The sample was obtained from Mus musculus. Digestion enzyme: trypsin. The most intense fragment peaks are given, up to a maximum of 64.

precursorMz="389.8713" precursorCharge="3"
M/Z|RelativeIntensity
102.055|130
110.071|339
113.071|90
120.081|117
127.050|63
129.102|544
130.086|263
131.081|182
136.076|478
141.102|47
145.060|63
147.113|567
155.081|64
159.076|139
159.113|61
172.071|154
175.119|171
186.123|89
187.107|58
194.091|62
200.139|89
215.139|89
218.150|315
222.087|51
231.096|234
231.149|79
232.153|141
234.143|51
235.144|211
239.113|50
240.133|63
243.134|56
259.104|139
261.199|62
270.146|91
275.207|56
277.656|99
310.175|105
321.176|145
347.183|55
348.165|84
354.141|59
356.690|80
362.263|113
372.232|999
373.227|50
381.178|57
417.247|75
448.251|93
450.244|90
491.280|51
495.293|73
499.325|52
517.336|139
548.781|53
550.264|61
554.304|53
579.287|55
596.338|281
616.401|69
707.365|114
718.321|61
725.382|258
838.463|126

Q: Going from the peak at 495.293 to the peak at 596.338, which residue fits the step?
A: Spacing 101.045 -> threonine (T), residue mass 101.048.

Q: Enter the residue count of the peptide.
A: 10 amino acid residues.

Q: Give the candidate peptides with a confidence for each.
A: ASGNLETK[+57.0215]YK (confidence 0.90)

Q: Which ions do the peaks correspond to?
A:
147.113 → y(1)
310.175 → y(2)
495.293 → y(3)
596.338 → y(4)
725.382 → y(5)
838.463 → y(6)
548.781 → y(9)^2+
159.076 → b(2)
129.102 → y(1)-18
130.086 → y(1)-17
707.365 → y(5)-18
131.081 → a(2)
259.104 → internal SGN
102.055 → imm E
136.076 → imm Y